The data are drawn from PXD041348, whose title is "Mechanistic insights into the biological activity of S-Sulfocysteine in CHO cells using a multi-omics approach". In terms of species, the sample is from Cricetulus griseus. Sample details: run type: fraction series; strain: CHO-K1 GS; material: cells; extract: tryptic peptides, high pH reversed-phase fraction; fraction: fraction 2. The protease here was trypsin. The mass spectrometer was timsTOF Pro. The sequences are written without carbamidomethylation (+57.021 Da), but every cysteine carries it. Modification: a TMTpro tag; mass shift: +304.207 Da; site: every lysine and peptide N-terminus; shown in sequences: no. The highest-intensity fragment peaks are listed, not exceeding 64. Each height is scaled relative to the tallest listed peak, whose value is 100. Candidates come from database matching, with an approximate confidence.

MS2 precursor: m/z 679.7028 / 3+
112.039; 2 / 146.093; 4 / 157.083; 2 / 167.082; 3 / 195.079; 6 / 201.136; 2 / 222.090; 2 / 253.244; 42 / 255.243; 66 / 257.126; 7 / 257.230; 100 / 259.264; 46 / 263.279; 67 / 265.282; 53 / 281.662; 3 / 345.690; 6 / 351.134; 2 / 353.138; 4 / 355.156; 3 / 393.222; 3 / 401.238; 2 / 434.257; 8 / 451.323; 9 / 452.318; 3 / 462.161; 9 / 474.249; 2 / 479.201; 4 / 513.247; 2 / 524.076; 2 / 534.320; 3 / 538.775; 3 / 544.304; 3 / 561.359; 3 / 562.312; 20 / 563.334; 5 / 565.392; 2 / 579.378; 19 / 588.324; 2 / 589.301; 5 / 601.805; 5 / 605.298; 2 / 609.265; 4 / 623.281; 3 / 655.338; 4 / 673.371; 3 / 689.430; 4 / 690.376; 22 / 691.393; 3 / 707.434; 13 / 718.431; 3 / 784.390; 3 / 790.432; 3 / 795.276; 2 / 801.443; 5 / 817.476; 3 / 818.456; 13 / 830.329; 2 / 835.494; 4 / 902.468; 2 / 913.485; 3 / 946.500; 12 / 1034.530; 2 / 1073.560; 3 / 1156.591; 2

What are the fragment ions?
- y1, 451.323
- y2, 579.378
- y3, 707.434
- y4, 835.494
- b1, 434.257
- b2, 562.312
- b3, 690.376
- b5, 946.500
- y3-H2O, 689.430
- y4-NH3, 818.456
- b2-H2O, 544.304
- a2, 534.320

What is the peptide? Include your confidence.
EQQQQQQQQQK
Posterior probability: 0.99